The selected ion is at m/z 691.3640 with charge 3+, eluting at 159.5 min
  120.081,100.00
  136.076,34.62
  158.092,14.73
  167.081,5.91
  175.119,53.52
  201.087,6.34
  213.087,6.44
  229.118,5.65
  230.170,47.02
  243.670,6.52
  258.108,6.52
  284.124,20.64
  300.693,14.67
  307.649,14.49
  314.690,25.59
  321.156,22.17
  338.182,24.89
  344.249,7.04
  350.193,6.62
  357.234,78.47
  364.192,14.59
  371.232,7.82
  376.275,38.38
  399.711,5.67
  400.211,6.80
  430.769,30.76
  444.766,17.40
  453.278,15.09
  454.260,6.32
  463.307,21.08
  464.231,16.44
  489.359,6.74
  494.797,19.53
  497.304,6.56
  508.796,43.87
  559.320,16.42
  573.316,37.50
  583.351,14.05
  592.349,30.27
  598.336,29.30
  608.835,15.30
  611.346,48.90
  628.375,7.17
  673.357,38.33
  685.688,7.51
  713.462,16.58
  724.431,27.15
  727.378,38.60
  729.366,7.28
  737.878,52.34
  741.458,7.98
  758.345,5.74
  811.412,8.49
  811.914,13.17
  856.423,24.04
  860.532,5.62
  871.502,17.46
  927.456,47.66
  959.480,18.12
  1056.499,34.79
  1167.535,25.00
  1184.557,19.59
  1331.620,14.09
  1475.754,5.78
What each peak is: 175.119 -> y(1) +R, 338.182 -> y(2) +Y, 598.336 -> y(4) +FL, 727.378 -> y(5) +E, 364.192 -> y(5)^2, 856.423 -> y(6) +E, 927.456 -> y(7) +A, 464.231 -> y(7)^2, 1056.499 -> y(8) +E, 1184.557 -> y(9) +Q, 1331.620 -> y(10) +F, 628.375 -> b(3) +[TMT6plex]-RQN, 314.690 -> b(3)^2, 741.458 -> b(4) +L, 371.232 -> b(4)^2, 444.766 -> b(5)^2 +F, 508.796 -> b(6)^2 +Q, 573.316 -> b(7)^2 +E, 608.835 -> b(8)^2 +A, 673.357 -> b(9)^2 +E, 737.878 -> b(10)^2 +E, 811.412 -> b(11)^2 +F, 158.092 -> y(1)-NH3, 321.156 -> y(2)-NH3, 1167.535 -> y(9)-NH3, 497.304 -> b(2)-NH3, 611.346 -> b(3)-NH3, 724.431 -> b(4)-NH3, 871.502 -> b(5)-NH3, 729.366 -> b(10)-NH3^2, 713.462 -> a(4), 685.688 -> parent-NH3^3, 201.087 -> int(EA), 258.108 -> int(QE), 120.081 -> immonium F, 136.076 -> immonium Y, 230.170 -> tag ion, 811.914 -> b(11)^2 M+1
Sequence: [TMT6plex]-RQNLFQEAEEFLYR (prob. 99%)
Calculated monoisotopic mass: 2071.0690 Da
Precursor mass error: +0.6 ppm
Explained intensity: 70%
Cleavages seen: 11 of 13
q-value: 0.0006
Protein match: Proteasome activator complex subunit 2 (PSME2, Q9UL46)
Location: 21-34
Protein's organism: Homo sapiens
Observed mass: 2071.070 Da

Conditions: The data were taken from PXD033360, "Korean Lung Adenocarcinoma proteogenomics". organism=Homo sapiens. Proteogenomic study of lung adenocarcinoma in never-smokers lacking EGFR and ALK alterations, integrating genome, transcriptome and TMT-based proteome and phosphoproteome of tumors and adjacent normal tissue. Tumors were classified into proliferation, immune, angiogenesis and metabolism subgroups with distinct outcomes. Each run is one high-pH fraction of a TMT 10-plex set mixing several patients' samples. The sample: material: lung tissue; clinical group: never-smoker lung adenocarcinoma without EGFR or ALK alteration; extract: tryptic peptides, high-pH reversed-phase fraction, global proteome; fraction: 12. Proteolysis was carried out with trypsin. Note that the data were acquired on Q Exactive with HCD fragmentation.